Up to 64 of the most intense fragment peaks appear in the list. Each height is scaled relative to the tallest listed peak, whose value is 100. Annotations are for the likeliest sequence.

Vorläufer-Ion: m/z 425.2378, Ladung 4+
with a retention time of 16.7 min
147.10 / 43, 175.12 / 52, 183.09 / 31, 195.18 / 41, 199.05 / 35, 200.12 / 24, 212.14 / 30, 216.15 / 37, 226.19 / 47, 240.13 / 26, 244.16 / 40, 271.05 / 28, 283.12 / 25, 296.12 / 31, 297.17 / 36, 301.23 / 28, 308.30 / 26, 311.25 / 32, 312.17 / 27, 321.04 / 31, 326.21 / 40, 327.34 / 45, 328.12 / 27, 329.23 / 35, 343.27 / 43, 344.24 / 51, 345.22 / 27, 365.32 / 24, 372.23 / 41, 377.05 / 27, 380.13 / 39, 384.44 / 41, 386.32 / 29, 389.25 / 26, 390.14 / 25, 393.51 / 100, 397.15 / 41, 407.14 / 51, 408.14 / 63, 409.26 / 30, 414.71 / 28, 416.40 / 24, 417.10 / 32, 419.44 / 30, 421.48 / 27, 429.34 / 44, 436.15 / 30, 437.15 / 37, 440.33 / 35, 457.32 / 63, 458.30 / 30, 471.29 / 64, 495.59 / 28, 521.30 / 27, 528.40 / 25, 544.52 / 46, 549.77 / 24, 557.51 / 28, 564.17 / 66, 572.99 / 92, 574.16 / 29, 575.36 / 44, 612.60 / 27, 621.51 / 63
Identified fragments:
ion	m/z
y1	147.10
y4	429.34
y5	557.51
y8++	436.15
y10++	544.52
y11++	572.99
y12++	621.51
b2	216.15
b3	344.24
b4	457.32
b8++ or y12+++	414.71
Match: KSQLPGSESARKPGQK
Assignment confidence: near certain, 99%
Chemical formula: C71H124N24O24
Theoretical neutral mass: 1696.9220 Da
Error: +0.0 ppm
Backbone bonds with an ion: 9 of 15
From protein: Hepatoma-derived growth factor-related protein 2 (Hdgfl2, Q3UMU9)
Protein positions: 411-426
Precursor neutral mass: 1696.922 Da
Residues whose order the peaks leave open: K1-S2, S7-E8, S9-R11, P13-Q15

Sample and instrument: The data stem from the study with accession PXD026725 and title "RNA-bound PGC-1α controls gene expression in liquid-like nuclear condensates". The material is from Mus musculus. Proteins were digested with trypsin. Fragments were measured at unit resolution, so match them within 0.5 m/z.